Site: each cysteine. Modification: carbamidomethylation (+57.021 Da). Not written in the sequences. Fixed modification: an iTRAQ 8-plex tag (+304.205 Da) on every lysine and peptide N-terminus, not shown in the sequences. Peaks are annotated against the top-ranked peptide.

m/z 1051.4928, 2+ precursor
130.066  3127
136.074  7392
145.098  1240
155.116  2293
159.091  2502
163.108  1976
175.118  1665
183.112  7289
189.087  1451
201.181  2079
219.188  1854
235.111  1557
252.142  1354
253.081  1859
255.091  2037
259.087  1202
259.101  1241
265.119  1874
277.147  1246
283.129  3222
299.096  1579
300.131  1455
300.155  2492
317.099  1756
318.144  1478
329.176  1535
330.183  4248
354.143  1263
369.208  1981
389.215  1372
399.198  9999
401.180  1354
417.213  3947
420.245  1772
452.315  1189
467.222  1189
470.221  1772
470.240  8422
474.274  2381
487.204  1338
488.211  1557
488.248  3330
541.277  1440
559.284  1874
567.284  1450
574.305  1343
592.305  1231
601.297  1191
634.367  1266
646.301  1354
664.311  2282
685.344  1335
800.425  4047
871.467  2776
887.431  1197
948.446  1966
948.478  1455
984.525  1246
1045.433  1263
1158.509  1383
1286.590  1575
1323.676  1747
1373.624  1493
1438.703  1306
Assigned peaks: no assignments
Sequences that fit: no confident match
Neutral mass: 2100.971 Da

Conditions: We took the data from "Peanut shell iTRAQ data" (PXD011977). The sample comes from Arachis hypogaea. The sample: run type: fraction series; material: shell; extract: high-pH reversed-phase peptide fraction; itraq channels: mixed treatment conditions. Proteins were cut into peptides with trypsin. Source instrument: TripleTOF 5600.